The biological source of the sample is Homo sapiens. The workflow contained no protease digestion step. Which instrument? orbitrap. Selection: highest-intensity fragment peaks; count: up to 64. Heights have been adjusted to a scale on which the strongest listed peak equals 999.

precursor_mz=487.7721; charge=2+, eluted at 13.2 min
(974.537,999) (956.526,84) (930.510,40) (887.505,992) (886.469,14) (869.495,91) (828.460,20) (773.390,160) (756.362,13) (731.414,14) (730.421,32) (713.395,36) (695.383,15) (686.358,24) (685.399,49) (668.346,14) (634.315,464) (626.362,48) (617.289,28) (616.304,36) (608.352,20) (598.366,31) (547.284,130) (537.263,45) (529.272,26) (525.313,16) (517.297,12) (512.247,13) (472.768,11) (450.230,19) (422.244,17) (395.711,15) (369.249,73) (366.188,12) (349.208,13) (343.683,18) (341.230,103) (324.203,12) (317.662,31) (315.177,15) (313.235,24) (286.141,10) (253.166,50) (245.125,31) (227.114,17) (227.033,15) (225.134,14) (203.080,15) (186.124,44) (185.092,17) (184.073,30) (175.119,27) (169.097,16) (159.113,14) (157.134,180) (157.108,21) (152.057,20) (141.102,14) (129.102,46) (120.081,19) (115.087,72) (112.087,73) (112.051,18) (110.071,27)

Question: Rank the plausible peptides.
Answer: ALRPSTSRS - 99%

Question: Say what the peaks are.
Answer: y4 450.230 | y5 +S 537.263 | y6 +P 634.315 | y6^2 317.662 | y7^2 +R 395.711 | b3 +ALR 341.230 | b5 +PS 525.313 | b6 +T 626.362 | b7 +S 713.395 | b8 +R 869.495 | y2-NH3 245.125 | y6-H2O 616.304 | y6-NH3 617.289 | y7-NH3 773.390 | y8-NH3 886.469 | b3-NH3 324.203 | b6-H2O 608.352 | b7-H2O 695.383 | a2 157.134 | a3 313.235 | a6 598.366 | a7 685.399 | precursor 974.537 | int PST 286.141 | int PSTSR 529.272 | Imm-R-NH3 112.087

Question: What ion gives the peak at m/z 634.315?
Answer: You are looking at y6 at m/z 634.315, which corresponds to the last 6 residues (PSTSRS), charge 1+.

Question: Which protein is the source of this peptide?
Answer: Vimentin (VIM, P08670), residues 43 to 51.

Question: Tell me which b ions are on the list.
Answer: b3, b5, b6, b7 and b8.

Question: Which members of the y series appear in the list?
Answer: y4, y5, y6 and y7.